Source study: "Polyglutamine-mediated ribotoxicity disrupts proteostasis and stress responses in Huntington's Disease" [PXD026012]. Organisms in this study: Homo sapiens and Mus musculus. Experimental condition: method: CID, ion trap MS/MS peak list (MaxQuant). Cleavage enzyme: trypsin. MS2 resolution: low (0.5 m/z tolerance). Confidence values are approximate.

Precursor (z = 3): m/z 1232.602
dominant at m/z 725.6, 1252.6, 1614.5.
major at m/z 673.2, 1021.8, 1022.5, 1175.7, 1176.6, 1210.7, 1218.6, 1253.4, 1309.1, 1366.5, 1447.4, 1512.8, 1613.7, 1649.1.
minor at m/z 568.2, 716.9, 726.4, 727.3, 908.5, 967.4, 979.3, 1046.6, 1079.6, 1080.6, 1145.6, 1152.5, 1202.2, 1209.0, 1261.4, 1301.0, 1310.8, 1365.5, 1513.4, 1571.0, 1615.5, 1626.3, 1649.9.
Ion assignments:
| m/z | ion |
|---|---|
| 725.6 | y(13)++ |
| 1021.8 | y(18)++ |
| 1209.0 | y(21)++ |
| 1252.6 | y(22)++ |
| 1309.1 | y(23)++ |
| 1365.5 | y(24)++ |
| 1613.7 | y(28)++ |
| 1649.1 | y(29)++ |
| 673.2 | b(6) |
| 967.4 | b(8) |
| 1080.6 | b(9) |
| 1175.7 | y(31)+++ or b(10)-H2O |
Sequence: [Carbamyl]-ENLASDMYLISQMDSDQYVPITTVANLDHIKK
Chance of being right: 0.35